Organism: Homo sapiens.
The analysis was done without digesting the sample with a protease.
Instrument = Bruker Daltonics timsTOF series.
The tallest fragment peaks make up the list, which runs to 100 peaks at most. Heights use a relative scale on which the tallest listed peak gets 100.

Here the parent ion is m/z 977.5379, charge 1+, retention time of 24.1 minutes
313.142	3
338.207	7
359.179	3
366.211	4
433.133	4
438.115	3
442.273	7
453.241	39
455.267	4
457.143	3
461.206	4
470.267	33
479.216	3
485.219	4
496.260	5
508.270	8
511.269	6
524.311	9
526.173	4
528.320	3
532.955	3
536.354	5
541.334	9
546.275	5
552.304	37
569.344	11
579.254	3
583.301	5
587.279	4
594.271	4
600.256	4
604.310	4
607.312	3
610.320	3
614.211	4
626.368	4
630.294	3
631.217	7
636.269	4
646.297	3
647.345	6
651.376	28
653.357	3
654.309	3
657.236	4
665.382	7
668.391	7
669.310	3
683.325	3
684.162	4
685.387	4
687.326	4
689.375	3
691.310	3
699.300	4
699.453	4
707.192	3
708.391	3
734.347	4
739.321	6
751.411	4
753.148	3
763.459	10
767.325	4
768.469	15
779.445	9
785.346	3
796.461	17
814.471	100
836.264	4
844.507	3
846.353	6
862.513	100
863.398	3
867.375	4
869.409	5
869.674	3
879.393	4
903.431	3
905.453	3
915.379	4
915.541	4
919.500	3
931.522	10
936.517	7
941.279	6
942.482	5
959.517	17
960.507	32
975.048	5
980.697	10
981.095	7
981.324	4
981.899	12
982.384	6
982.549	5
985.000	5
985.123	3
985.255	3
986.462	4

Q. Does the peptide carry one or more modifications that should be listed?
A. No, none to report.

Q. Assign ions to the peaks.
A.
508.270	y5
763.459	y7
862.513	y8
470.267	b4
569.344	b5
668.391	b6
796.461	b8
647.345	y6-NH3
453.241	b4-NH3
552.304	b5-NH3
651.376	b6-NH3
708.391	b7-NH3
779.445	b8-NH3
442.273	a4
541.334	a5
768.469	a8
959.517	precursor-H2O
960.507	precursor-NH3

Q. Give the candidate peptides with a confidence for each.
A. DVVRVVGAY
Conf.: 0.99

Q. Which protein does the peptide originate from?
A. GH3 domain-containing protein (GHDC, Q8N2G8), residues 366 to 374.

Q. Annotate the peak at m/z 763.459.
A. m/z 763.459 is identified as y7, representing the last 7 residues (VRVVGAY), charge 1+.

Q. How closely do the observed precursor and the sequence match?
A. With a calculated m/z of 977.5415, the error comes to -3.6 ppm.

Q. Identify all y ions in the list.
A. y5, y7 and y8.